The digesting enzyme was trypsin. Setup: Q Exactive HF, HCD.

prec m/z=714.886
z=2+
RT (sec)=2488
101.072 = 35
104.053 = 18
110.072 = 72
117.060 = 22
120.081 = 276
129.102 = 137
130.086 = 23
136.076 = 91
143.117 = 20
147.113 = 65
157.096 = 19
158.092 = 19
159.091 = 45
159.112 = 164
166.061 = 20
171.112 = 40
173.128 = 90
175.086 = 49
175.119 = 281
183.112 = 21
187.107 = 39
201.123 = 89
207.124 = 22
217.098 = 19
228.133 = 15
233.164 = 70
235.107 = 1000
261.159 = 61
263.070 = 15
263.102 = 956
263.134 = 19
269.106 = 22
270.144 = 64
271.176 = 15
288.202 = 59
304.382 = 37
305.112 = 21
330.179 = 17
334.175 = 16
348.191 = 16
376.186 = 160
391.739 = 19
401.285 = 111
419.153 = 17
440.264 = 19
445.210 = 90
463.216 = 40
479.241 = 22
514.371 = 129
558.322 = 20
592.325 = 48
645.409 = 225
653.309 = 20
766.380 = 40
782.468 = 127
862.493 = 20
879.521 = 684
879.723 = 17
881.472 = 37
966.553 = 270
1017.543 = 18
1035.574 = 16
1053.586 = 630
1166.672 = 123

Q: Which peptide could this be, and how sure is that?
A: DFLSSPHMIIIR
Est. probability: 99%

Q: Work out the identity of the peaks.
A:
- imm(M), 104.053
- imm(H), 110.072
- imm(F), 120.081
- y1-NH3, 158.092
- internal-LS-CO, 173.128
- y1, 175.119
- internal-LS-H2O, 183.112
- internal-LS, 201.123
- internal-FL-CO, 233.164
- a2, 235.107
- internal-FL, 261.159
- b2, 263.102
- internal-HM, 269.106
- y2-NH3, 271.176
- y2, 288.202
- a3, 348.191
- b3, 376.186
- y6²⁺, 391.739
- y3, 401.285
- y7²⁺, 440.264
- b4-H2O, 445.210
- b4, 463.216
- internal-PHMI, 479.241
- y4, 514.371
- internal-PHMII, 592.325
- y5, 645.409
- y6, 782.468
- y7-NH3, 862.493
- y7, 879.521
- y8, 966.553
- y9-H2O, 1035.574
- y9, 1053.586
- y10, 1166.672

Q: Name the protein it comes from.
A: protein-synthesizing GTPase (PCOR1329_LOCUS14272, A0ABN9QS96, Prorocentrum cordatum), residues 464 to 475.

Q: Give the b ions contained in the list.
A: b2, b3 and b4.

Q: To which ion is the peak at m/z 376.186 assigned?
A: At m/z 376.186 the ion is b3, which denotes the first 3 residues (DFL), charge 1+.